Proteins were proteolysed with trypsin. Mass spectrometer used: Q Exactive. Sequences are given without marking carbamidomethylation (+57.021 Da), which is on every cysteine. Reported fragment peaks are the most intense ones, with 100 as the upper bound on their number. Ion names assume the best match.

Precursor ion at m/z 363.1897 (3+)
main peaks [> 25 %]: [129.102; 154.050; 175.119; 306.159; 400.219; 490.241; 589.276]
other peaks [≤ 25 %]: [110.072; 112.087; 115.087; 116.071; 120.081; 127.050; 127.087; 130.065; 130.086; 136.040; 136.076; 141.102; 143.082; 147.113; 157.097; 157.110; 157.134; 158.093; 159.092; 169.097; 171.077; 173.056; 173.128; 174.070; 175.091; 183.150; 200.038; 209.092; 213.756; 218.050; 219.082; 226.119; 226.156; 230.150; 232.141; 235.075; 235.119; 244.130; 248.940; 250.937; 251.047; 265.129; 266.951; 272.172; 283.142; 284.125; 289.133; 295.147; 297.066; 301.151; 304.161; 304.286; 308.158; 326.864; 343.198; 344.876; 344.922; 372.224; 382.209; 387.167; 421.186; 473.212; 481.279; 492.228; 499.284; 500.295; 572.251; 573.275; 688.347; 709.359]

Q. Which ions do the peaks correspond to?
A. a2+ (129.102), y2+ (306.159), y5+ (589.276), y1+ (175.119), b4+ (400.219), b4-H2O+ (382.209), a4+ (372.224), y6+ (688.347), y4+ (492.228), y3+ (421.186), y1-NH3+ (158.093), internal PAD (284.125), internal GDK (301.151), a3+ (244.130), y2-NH3+ (289.133), y5-NH3+ (572.251), R-NH3 immonium (112.087), internal PA-CO (141.102), b5-H2O+ (481.279), internal GD (173.056), b5+ (499.284), internal PA (169.097), internal DKV (343.198), y5++ (295.147), b2+ (157.097), y1-H2O+ (157.110)

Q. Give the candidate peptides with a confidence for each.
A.
- VGDKVPADMR [99%]

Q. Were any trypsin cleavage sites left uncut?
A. Missed cleavage count: 1; located after K4.

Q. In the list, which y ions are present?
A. y1, y2, y3, y4, y5 and y6.